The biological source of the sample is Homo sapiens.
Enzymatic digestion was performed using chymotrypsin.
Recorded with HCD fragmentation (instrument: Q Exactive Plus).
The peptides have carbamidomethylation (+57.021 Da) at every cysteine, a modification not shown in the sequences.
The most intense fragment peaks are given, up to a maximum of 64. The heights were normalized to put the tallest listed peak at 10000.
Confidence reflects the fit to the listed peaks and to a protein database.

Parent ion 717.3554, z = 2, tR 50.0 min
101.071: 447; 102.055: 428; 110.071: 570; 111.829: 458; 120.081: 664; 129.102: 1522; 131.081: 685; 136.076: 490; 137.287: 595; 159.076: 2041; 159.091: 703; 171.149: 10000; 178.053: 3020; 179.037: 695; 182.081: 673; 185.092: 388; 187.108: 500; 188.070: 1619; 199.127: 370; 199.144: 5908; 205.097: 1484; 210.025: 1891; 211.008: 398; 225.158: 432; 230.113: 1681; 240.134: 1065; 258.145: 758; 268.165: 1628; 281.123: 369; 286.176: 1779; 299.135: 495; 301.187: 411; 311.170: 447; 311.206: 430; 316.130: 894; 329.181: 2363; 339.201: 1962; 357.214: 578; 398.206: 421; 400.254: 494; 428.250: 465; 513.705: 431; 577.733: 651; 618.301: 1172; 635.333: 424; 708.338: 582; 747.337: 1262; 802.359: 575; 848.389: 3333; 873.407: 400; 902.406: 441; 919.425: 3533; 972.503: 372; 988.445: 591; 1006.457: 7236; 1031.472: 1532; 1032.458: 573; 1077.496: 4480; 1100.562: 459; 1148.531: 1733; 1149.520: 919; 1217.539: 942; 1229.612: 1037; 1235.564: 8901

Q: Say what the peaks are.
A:
  205.10 y1
  618.30 y4
  747.34 y5
  848.39 y6
  919.43 y7
  1006.46 y8
  1077.50 y9
  1148.53 y10
  1235.56 y11
  199.14 b2
  286.18 b3
  357.21 b4
  428.25 b5
  972.50 b10
  1100.56 b11
  1229.61 b12
  316.13 y2-H2O
  902.41 y7-NH3
  988.45 y8-H2O
  268.17 b3-H2O
  339.20 b4-H2O
  171.15 a2
  400.25 a5
  131.08 int SA-CO
  159.08 int SA
  187.11 int VS
  230.11 int SAA
  240.13 int VSA-H2O
  258.15 int VSA
  329.18 int VSAA
  101.07 immonium Q
  102.06 immonium E
  159.09 immonium W

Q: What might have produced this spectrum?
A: VVSAASATERQEW (near certain, 99%)

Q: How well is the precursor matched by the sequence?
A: Theoretical m/z = 717.3546, thus error = +1.1 ppm.